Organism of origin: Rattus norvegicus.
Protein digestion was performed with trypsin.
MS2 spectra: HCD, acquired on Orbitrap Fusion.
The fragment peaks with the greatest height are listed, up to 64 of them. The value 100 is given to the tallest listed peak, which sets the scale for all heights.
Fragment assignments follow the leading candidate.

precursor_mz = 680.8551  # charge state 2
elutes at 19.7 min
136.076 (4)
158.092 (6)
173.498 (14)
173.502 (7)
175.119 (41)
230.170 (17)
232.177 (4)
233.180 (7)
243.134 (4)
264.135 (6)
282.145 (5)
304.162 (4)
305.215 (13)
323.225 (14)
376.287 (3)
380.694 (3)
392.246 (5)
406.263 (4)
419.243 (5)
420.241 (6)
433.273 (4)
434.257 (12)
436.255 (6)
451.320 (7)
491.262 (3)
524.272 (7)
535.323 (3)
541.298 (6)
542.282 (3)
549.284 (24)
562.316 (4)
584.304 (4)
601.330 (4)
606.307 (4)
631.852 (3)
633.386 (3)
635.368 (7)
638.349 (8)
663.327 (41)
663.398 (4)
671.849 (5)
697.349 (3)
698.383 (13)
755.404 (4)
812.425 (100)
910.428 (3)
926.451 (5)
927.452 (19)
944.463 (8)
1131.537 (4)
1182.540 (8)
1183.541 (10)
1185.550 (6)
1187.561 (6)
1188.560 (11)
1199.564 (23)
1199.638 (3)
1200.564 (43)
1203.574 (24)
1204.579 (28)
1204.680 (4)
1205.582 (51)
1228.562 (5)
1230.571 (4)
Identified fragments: 175.119 is y1, 304.162 is y2, 601.330 is y5, 698.383 is y6, 755.404 is y7, 812.425 is y8, 927.452 is y9, 434.257 is b1, 549.284 is b2, 606.307 is b3, 663.327 is b4, 944.463 is b7, 158.092 is y1-NH3, 584.304 is y5-NH3, 910.428 is y9-NH3, 926.451 is b7-H2O, 406.263 is a1, 671.849 is p-H2O 2+, 243.134 is internal-LE, 264.135 is internal-PPS-H2O, 282.145 is internal-PPS, 524.272 is internal-PPSLE, 305.215 is intact tag
Best hit: (tmtpro)-EDGGPPSLER (very strong)
Chemical formula: C51[13C]7H94N14[15N]2O21 | Calculated monoisotopic mass: 1359.6955 Da | Intensity explained: 47% | Cleavages seen: 8 of 9 | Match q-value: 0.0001 | Precursor neutral mass: 1359.696 Da | Order not fixed by the main ion series: P6-S7